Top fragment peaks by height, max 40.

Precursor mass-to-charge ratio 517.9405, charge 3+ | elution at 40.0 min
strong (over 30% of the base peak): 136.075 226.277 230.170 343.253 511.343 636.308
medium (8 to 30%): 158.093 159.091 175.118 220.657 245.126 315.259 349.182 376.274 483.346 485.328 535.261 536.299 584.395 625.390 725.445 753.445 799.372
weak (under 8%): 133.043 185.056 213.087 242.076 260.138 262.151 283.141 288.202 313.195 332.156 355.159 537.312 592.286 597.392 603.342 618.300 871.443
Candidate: [TMT6plex]-LPANQYTWSSR [near certain]
PTMs: a TMT 6/10/11-plex tag on the N-terminus
Calculated mass: 1550.8044 Da
Intensity explained: 74%
Precursor neutral mass: 1550.800 Da
Stretches of unproven order: P2-A3
Identified fragments: imm Y at 136.08; y1-NH3 at 158.09; imm W at 159.09; y1 at 175.12; whole tag at 230.17; y2-NH3 at 245.13; y2 at 262.15; int. PAN at 283.14; a1 at 315.26; y3-NH3 at 332.16; b1 at 343.25; y3 at 349.18; a3 at 483.35; b3 at 511.34; y4 at 535.26; a4 at 597.39; y5-H2O at 618.30; b4 at 625.39; y5 at 636.31; a5 at 725.45; b5 at 753.45; y6 at 799.37

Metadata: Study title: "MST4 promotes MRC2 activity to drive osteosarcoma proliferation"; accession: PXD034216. Sample: Homo sapiens. Sample conditions: strain: SaOS-2; material: osteosarcoma cells; tmt mix: MST4 overexpression and empty vector control, three replicates each. The digesting enzyme was trypsin. Acquired on Orbitrap Fusion with HCD.